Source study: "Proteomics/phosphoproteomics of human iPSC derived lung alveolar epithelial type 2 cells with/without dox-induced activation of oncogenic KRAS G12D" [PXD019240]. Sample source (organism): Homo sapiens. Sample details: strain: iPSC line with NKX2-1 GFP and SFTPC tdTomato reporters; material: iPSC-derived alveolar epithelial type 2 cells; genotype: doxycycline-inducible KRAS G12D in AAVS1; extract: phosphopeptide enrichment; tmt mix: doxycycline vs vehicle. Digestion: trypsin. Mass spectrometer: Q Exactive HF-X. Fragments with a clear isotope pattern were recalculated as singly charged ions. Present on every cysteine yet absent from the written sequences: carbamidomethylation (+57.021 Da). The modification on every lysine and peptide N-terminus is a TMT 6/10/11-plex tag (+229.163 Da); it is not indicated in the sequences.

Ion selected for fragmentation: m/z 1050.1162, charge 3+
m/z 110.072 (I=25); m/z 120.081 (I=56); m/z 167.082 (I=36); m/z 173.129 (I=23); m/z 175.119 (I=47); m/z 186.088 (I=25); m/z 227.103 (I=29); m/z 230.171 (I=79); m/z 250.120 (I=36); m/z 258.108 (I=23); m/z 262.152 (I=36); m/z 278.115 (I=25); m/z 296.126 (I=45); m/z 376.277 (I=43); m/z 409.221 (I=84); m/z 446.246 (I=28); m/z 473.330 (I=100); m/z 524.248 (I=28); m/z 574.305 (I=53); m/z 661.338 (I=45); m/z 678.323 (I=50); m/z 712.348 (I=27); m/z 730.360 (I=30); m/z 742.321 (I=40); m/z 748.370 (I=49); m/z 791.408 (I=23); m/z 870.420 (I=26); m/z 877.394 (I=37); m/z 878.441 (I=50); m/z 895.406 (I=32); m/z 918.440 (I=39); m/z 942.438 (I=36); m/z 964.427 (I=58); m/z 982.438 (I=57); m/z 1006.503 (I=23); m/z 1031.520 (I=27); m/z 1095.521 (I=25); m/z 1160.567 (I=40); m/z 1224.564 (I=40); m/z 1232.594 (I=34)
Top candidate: SEQSSM(ox)SIEFGQES(ph)PEQSLAM(ox)DFSR 95%
PTMs: oxidation on M6, phosphorylation on S14 and oxidation on M21; Error: +0.5 ppm; Share of listed intensity explained: 76%; Organism: Homo sapiens; Order not shown by the fragments: S1-E2, F10-Q17, S18-L19, A20-M21
Identified fragments:
- y3, 409.22
- tag ion, 230.17
- b7-18, 964.43
- b7, 982.44
- imm. F, 120.08
- b3, 574.31
- y6-64, 678.32
- y8-64, 878.44
- b5, 748.37
- y1, 175.12
- b4, 661.34
- y6, 742.32
- b9, 1224.56
- b9-64, 1160.57
- b7-64, 918.44
- b6-18, 877.39
- y8, 942.44
- y2, 262.15
- y11-64, 1232.59
- b6, 895.41
- b5-18, 730.36
- int. PE, 227.10
- y4, 524.25
- b2, 446.25
- b8-64, 1031.52
- int. GQ, 186.09
- b8, 1095.52
- y9-64, 1006.50
- y7-64, 791.41
- int. EQ, 258.11